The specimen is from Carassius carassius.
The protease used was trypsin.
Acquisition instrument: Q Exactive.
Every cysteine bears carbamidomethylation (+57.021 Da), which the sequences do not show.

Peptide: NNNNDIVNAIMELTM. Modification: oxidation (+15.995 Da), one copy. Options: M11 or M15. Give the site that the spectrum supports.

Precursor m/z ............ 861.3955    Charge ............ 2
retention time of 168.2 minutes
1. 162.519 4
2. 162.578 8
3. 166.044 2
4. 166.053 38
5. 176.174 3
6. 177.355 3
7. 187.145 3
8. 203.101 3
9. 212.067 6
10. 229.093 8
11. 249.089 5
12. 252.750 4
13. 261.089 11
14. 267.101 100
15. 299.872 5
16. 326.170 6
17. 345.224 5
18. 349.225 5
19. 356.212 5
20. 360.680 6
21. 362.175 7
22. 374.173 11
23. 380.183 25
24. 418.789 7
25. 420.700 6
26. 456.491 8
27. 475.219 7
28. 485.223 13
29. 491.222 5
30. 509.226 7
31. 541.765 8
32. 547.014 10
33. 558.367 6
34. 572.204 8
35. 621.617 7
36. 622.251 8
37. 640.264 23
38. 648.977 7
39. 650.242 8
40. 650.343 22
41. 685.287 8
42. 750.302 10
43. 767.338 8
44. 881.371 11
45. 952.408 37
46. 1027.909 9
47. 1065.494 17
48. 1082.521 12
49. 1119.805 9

Supporting ion data: y1 at 166.053, y2 at 267.101 and y3 at 380.183. Fit: M15, not M11. The modification lies on M15, hence NNNNDIVNAIMELTM(+15.99).

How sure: very high, 99%
Marked peaks: y1 at 166.053, y2-CH4SO at 203.101, b2-NH3 at 212.067, b2 at 229.093, y2-H2O at 249.089, internal-ME at 261.089, y2 at 267.101, y3-H2O at 362.175, internal-IME at 374.173, y3 at 380.183, internal-MELT at 475.219, y4 at 509.226, b5 at 572.204, y5-H2O at 622.251, y5 at 640.264, b6 at 685.287, b8-NH3 at 881.371, b9-NH3 at 952.408, b10-NH3 at 1065.494, b10 at 1082.521